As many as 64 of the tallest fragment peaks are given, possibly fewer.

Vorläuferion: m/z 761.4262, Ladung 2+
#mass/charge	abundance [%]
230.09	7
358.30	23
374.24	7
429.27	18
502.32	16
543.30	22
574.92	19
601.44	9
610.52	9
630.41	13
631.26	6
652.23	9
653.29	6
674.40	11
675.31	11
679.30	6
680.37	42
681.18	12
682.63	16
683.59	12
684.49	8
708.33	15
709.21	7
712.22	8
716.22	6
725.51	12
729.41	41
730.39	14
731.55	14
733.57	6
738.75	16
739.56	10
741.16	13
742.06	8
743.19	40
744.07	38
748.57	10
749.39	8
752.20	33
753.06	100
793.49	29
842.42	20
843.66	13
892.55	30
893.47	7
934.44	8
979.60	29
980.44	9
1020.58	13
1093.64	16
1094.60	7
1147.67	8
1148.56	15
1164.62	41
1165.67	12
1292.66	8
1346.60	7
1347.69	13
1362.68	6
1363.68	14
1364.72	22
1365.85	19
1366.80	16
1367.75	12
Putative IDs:
1) [TMT6plex]-QANHIVQQAQR (confidence 99%)
Mods: a TMT 6/10/11-plex tag on the N-terminus | Molecular formula: C61[13C]4H109N22[15N]O19 | Theoretical neutral mass: 1520.8375 Da | Precursor error: +0.3 ppm | Backbone bonds with an ion: 10 of 10 | Taxon: Homo sapiens | Residues whose order the peaks leave open: none
Identified fragments: 374.24 = y3 +AQR; 502.32 = y4 +Q; 630.41 = y5 +Q; 729.41 = y6 +V; 842.42 = y7 +I; 979.60 = y8 +H; 1093.64 = y9 +N; 1164.62 = y10 +A; 358.30 = b1 +[TMT6plex]-Q; 429.27 = b2 +A; 543.30 = b3 +N; 680.37 = b4 +H; 793.49 = b5 +I; 892.55 = b6 +V; 1020.58 = b7 +Q; 1148.56 = b8 +Q; 610.52 = b9++ +A; 1347.69 = b10 +Q; 674.40 = b10++; 752.20 = parent-H2O++; 631.26 = y5 isotope; 681.18 = b4 isotope; 730.39 = y6 isotope; 893.47 = b6 isotope; 980.44 = y8 isotope; 1094.60 = y9 isotope; 1165.67 = y10 isotope

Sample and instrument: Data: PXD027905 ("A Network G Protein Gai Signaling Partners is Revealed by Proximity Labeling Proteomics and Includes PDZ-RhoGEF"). Species: Homo sapiens. Proteins were subjected to digestion with trypsin. Spectra were acquired by CID fragmentation; the instrument was Orbitrap Fusion. Fragment tolerance: 0.5 m/z.